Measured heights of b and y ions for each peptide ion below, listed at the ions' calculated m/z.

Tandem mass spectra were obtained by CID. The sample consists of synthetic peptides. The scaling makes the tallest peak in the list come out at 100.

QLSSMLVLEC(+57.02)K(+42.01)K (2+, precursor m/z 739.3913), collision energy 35
242.150 : 3 (b2), 317.218 : 7 (y2), 329.182 : 3 (b3), 416.214 : 2 (b4), 477.249 : 42 (y3), 531.788 : 4 (y8++), 547.254 : 5 (b5), 575.304 : 6 (y9++),
606.292 : 77 (y4), 618.820 : 4 (y10++), 660.339 : 10 (b6), 666.339 : 3 (b11++), 675.362 : 3 (y11++), 719.376 : 100 (y5), 759.407 : 15 (b7), 818.444 : 51 (y6),
872.491 : 20 (b8), 931.528 : 33 (y7), 1001.534 : 13 (b9), 1062.569 : 7 (y8), 1149.601 : 8 (y9), 1161.564 : 7 (b10), 1236.633 : 25 (y10), 1331.670 : 10 (b11),
1349.717 : 2 (y11)

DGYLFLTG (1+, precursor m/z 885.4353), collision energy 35
336.119 : 1 (b3), 437.239 : 3 (y4), 449.203 : 2 (b4), 550.324 : 2 (y5), 596.271 : 16 (b5), 709.356 : 59 (b6), 713.387 : 6 (y6), 770.408 : 2 (y7),
810.403 : 100 (b7)

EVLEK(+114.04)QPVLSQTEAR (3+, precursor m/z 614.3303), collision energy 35
229.118 : 8 (b2), 246.156 : 8 (y2), 302.656 : 3 (y5++), 342.202 : 3 (b3), 346.172 : 8 (y6++), 357.195 : 2 (b5++), 375.199 : 13 (y3), 402.714 : 14 (y7++),
421.224 : 6 (b6++), 469.751 : 2 (b7++), 471.245 : 4 (b4), 476.246 : 41 (y4), 500.775 : 100 (y9++), 519.285 : 28 (b8++), 564.804 : 27 (y10++), 575.827 : 24 (b9++),
604.305 : 21 (y5), 683.372 : 8 (b11++), 685.873 : 62 (y11++), 691.337 : 76 (y6), 713.383 : 8 (b5), 733.896 : 6 (b12++), 750.394 : 24 (y12++), 798.417 : 6 (b13++),
804.421 : 96 (y7), 806.936 : 52 (y13++), 833.936 : 3 (b14++), 841.441 : 16 (b6), 856.471 : 1 (y14++), 903.489 : 3 (y8), 1000.542 : 13 (y9), 1037.563 : 2 (b8),
1150.647 : 2 (b9)

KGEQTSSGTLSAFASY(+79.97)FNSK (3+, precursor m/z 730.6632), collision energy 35
234.145 : 3 (y2), 248.132 : 1 (y4++), 315.166 : 5 (b3), 316.156 : 4 (b6++), 348.188 : 6 (y3), 359.672 : 2 (b7++), 388.183 : 2 (b8++), 413.163 : 5 (y6++),
438.707 : 6 (b9++), 443.225 : 8 (b4), 448.681 : 5 (y7++), 495.256 : 28 (y4), 522.215 : 26 (y8++), 538.765 : 12 (b11++), 544.273 : 6 (b5), 557.734 : 12 (y9++),
574.283 : 24 (b12++), 601.250 : 26 (y10++), 631.305 : 19 (b6), 647.817 : 61 (b13++), 657.792 : 12 (y11++), 683.336 : 88 (b14++), 708.316 : 40 (y12++), 718.337 : 100 (b7),
736.826 : 1 (y13++), 738.286 : 32 (y5), 775.358 : 5 (b8), 780.343 : 3 (y14++), 823.859 : 5 (y15++), 825.318 : 82 (y6), 848.367 : 21 (b16++), 874.382 : 27 (y16++),
876.406 : 27 (b9), 896.355 : 62 (y7), 921.901 : 11 (b17++), 938.412 : 5 (y17++), 978.922 : 15 (b18++), 989.490 : 18 (b10), 1002.933 : 16 (y18++), 1022.438 : 24 (b19++),
1031.444 : 3 (y19++), 1043.423 : 30 (y8), 1076.522 : 7 (b11), 1114.460 : 5 (y9), 1147.559 : 19 (b12), 1201.493 : 6 (y10), 1294.627 : 3 (b13), 1314.577 : 4 (y11),
1365.664 : 1 (b14)

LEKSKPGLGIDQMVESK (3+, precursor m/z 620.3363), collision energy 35
234.145 : 8 (y2), 243.134 : 6 (b2), 297.152 : 1 (y5++), 342.208 : 2 (b6++), 361.181 : 3 (y6++), 363.187 : 3 (y3), 371.229 : 7 (b3), 418.695 : 2 (y7++),
427.261 : 4 (b8++), 455.771 : 4 (b9++), 458.261 : 3 (b4), 462.256 : 6 (y4), 475.237 : 4 (y8++), 503.747 : 4 (y9++), 512.313 : 7 (b10++), 560.289 : 5 (y10++),
569.827 : 18 (b11++), 586.356 : 10 (b5), 588.800 : 15 (y11++), 593.296 : 17 (y5), 633.856 : 3 (b12++), 637.326 : 14 (y12++), 683.409 : 2 (b6), 699.376 : 4 (b13++),
701.374 : 7 (y13++), 721.355 : 20 (y6), 740.430 : 7 (b7), 744.890 : 36 (y14++), 748.911 : 7 (b14++), 808.937 : 100 (y15++), 813.432 : 32 (b15++), 836.382 : 23 (y7),
853.514 : 4 (b8), 856.948 : 9 (b16++), 873.459 : 19 (y16++), 910.536 : 7 (b9), 949.466 : 3 (y8), 1006.487 : 9 (y9), 1023.620 : 3 (b10), 1138.647 : 1 (b11),
1273.646 : 3 (y12)

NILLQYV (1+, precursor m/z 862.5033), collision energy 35
341.218 : 18 (b3), 409.208 : 5 (y3), 454.302 : 20 (b4), 522.292 : 4 (y4), 582.361 : 30 (b5), 635.376 : 11 (y5), 745.424 : 100 (b6), 748.460 : 2 (y6)

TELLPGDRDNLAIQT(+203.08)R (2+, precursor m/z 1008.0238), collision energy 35
344.182 : 6 (b3), 457.266 : 2 (b4), 479.246 : 2 (y2), 607.305 : 4 (y3), 645.344 : 95 (y9++), 648.333 : 4 (b12++), 702.857 : 3 (y10++), 720.389 : 5 (y4),
726.367 : 3 (b7), 768.904 : 1 (b14++), 779.895 : 25 (y12++), 791.426 : 31 (y5), 836.437 : 7 (y13++), 882.468 : 4 (b8), 892.979 : 100 (y14++), 904.510 : 5 (y6),
957.500 : 2 (y15++), 997.495 : 35 (b9), 1018.553 : 43 (y7), 1111.538 : 4 (b10), 1133.580 : 8 (y8), 1224.622 : 3 (b11), 1289.681 : 3 (y9), 1295.659 : 14 (b12),
1408.743 : 12 (b13), 1536.802 : 3 (b14), 1558.782 : 1 (y12), 1840.929 : 4 (b15)

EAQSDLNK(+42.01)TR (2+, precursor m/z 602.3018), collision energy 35
175.119 : 9 (y1), 201.087 : 2 (b2), 276.167 : 65 (y2), 329.146 : 9 (b3), 394.717 : 1 (y6++), 416.178 : 8 (b4), 438.233 : 6 (y7++), 446.272 : 54 (y3),
464.722 : 2 (b8++), 502.262 : 72 (y8++), 515.246 : 4 (b9++), 531.205 : 19 (b5), 537.781 : 8 (y9++), 560.315 : 100 (y4), 644.289 : 16 (b6), 673.399 : 68 (y5),
758.332 : 7 (b7), 788.426 : 49 (y6), 875.458 : 85 (y7), 928.437 : 22 (b8), 1003.517 : 4 (y8), 1029.485 : 12 (b9), 1074.554 : 6 (y9)

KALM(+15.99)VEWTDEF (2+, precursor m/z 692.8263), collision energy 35
280.167 : 1 (b5++), 295.129 : 4 (y2), 313.223 : 6 (b3), 410.156 : 6 (y3), 437.728 : 3 (b7++), 460.259 : 6 (b4), 488.252 : 2 (b8++), 511.203 : 11 (y4),
545.766 : 15 (b9++), 559.327 : 17 (b5), 610.287 : 100 (b10++), 826.325 : 12 (y6), 874.449 : 25 (b7), 925.394 : 5 (y7), 975.497 : 20 (b8), 1072.429 : 6 (y8),
1090.524 : 18 (b9), 1185.513 : 1 (y9), 1219.566 : 18 (b10), 1256.550 : 2 (y10)

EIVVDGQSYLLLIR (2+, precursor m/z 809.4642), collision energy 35
243.134 : 9 (b2), 288.203 : 27 (y2), 342.202 : 20 (b3), 401.287 : 58 (y3), 439.279 : 1 (y7++), 441.271 : 11 (b4), 503.308 : 1 (y8++), 514.371 : 61 (y4),
531.819 : 2 (y9++), 556.298 : 11 (b5), 589.332 : 3 (y10++), 613.319 : 6 (b6), 627.455 : 55 (y5), 638.867 : 20 (y11++), 688.401 : 53 (y12++), 741.378 : 16 (b7),
744.943 : 12 (y13++), 790.519 : 40 (y6), 828.410 : 7 (b8), 877.551 : 57 (y7), 991.473 : 24 (b9), 1005.609 : 18 (y8), 1062.631 : 68 (y9), 1104.557 : 24 (b10),
1177.658 : 100 (y10), 1217.641 : 25 (b11), 1276.726 : 49 (y11), 1330.725 : 21 (b12), 1375.794 : 13 (y12), 1443.809 : 14 (b13)

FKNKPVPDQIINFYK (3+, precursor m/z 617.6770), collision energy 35
259.658 : 9 (b4++), 276.171 : 18 (b2), 310.176 : 2 (y2), 342.689 : 2 (y5++), 357.719 : 2 (b6++), 390.214 : 4 (b3), 399.231 : 1 (y6++), 406.245 : 2 (b7++),
457.245 : 2 (y3), 463.758 : 10 (b8++), 518.309 : 3 (b4), 527.788 : 5 (b9++), 569.301 : 29 (y9++), 571.287 : 7 (y4), 584.330 : 7 (b10++), 640.872 : 2 (b11++),
667.361 : 1 (y11++), 684.372 : 16 (y5), 697.893 : 2 (b12++), 714.430 : 15 (b6), 731.409 : 11 (y12++), 771.427 : 4 (b13++), 788.430 : 100 (y13++), 797.456 : 9 (y6),
811.482 : 2 (b7), 852.478 : 5 (y14++), 925.514 : 7 (y7), 926.509 : 4 (b8), 1040.541 : 3 (y8), 1137.594 : 3 (y9), 1333.715 : 1 (y11)

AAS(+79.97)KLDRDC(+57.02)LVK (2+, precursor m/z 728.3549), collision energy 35
246.181 : 4 (y2), 310.080 : 3 (b3), 359.265 : 3 (y3), 411.697 : 2 (b7++), 438.175 : 3 (b4), 453.229 : 7 (y7++), 469.211 : 5 (b8++), 509.771 : 5 (y8++),
519.296 : 47 (y4), 549.226 : 2 (b9++), 551.259 : 1 (b5), 573.819 : 100 (y9++), 605.768 : 2 (b10++), 634.323 : 52 (y5), 655.302 : 35 (b11++), 657.318 : 28 (y10++),
666.286 : 18 (b6), 692.836 : 20 (y11++), 790.424 : 45 (y6), 822.387 : 3 (b7), 905.451 : 6 (y7), 937.414 : 21 (b8), 1018.535 : 6 (y8), 1210.529 : 4 (b10),
1309.597 : 16 (b11)